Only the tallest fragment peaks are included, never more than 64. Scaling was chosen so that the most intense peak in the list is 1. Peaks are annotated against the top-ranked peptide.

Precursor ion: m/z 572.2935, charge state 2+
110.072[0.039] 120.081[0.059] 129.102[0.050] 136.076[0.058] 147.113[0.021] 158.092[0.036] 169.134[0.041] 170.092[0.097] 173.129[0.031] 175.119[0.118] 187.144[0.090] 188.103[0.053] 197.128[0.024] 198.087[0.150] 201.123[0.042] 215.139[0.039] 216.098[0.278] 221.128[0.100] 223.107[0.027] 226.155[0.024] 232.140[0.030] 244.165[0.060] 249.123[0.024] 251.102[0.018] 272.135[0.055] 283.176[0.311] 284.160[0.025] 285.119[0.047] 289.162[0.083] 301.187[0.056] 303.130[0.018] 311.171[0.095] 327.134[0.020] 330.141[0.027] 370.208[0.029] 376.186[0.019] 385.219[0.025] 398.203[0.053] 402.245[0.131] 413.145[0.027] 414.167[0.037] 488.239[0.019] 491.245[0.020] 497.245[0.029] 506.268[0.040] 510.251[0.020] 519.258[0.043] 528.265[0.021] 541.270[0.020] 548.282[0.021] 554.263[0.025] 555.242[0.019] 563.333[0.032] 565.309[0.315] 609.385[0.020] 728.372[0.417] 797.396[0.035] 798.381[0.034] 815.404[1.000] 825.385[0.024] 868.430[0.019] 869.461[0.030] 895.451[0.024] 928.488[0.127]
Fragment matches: 175.119 [y(1)], 289.162 [y(2)], 402.245 [y(3)], 565.309 [y(4)], 728.372 [y(5)], 815.404 [y(6)], 928.488 [y(7)], 216.098 [b(3)], 158.092 [y(1)-17], 272.135 [y(2)-17], 385.219 [y(3)-17], 548.282 [y(4)-17], 797.396 [y(6)-18], 798.381 [y(6)-17], 506.268 [y(8)-18^2], 198.087 [b(3)-18], 311.171 [b(4)-18], 398.203 [b(5)-18], 188.103 [a(3)], 173.129 [internal-LS-28], 187.144 [internal-TL-28], 197.128 [internal-TL-18], 201.123 [internal-LS], 215.139 [internal-TL], 223.107 [internal-SY-28], 251.102 [internal-SY], 327.134 [internal-YY], 414.167 [internal-SYY], 554.263 [internal-YYIN], 136.076 [immonium Y]
Proposed sequence: GGTLSYYINR, very strong, 99%
Modified residues: none; Chemical formula: C51H78N14O16; Mass error: +0.4 ppm; Intensity explained: 71%; Organism: Phaffia rhodozyma; Stretches of unproven order: G1-T3

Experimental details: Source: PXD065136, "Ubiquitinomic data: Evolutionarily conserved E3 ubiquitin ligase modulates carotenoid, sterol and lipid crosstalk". The biological source of the sample is Phaffia rhodozyma. Proteolysis was carried out with trypsin. The instrument was Q Exactive HF-X, and the fragmentation method was HCD.